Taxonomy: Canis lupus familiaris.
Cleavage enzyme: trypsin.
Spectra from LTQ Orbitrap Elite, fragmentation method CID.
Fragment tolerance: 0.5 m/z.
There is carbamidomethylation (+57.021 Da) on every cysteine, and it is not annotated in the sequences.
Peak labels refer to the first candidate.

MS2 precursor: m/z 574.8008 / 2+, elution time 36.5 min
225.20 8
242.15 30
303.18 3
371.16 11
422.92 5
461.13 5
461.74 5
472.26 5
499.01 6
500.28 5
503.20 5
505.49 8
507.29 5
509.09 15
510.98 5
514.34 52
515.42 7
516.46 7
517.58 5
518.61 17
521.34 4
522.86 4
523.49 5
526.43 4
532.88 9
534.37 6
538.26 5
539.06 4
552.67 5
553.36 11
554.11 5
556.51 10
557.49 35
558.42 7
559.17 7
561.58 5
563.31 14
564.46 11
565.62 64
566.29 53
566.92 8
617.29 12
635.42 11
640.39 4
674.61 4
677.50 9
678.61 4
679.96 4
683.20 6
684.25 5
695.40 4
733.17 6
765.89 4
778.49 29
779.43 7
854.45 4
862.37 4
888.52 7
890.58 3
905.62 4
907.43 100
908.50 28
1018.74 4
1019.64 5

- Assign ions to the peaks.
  [(907.43, "y7"), (565.62, "precursor-H2O(2+)"), (514.34, "y4"), (242.15, "b2"), (778.49, "y6"), (908.50, "y7 isotope"), (518.61, "y8(2+)"), (617.29, "b5-H2O"), (371.16, "b3"), (635.42, "b5"), (677.50, "y5"), (225.20, "b2-NH3"), (515.42, "y4 isotope"), (779.43, "y6 isotope"), (472.26, "b4"), (678.61, "y5 isotope")]

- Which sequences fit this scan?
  {"IQETYPELR": "99%"}

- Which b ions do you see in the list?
  b2, b3, b4 and b5.

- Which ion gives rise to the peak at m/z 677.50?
  The peak at m/z 677.50 is y5: the last 5 residues (YPELR), charge 1+.

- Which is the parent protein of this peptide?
  Sidoreflexin (SFXN1, A0A8C0M3P6), residues 306 to 314.

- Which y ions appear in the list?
  y4, y5, y6, y7 and y8.